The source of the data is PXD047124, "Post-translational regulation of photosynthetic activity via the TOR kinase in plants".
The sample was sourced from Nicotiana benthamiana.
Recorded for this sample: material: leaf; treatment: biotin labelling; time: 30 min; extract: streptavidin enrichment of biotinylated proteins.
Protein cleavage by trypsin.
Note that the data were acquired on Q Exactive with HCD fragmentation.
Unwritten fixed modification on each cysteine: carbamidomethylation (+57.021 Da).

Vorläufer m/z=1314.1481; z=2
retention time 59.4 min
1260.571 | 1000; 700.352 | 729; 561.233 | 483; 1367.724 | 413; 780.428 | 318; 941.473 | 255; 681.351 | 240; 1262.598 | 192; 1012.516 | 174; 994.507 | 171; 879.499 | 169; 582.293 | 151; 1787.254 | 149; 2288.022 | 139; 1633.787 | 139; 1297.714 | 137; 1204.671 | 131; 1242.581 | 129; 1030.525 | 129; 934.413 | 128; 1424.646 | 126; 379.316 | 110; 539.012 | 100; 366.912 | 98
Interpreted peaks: {"561.23": "PGGSFD internal", "681.35": "b8", "700.35": "y7", "780.43": "b9", "879.50": "b10", "994.51": "b11", "1204.67": "b13", "1242.58": "y13-18", "1260.57": "y13", "1367.72": "b14", "1633.79": "y16"}
Top candidate: VAGGPLGEVVDPLYPGGSFDPLGLADD (fairly confident, 90%)
Mods: none; Formula: C119H179N27O40; Monoisotopic mass: 2626.2803 Da; Share of listed intensity explained: 67%; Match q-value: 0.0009; Measured neutral mass: 2626.282 Da; Specificity: one end was not made by the enzyme; Order taken from the database: V1-E8, P12-L13, P15-D20, P21-D27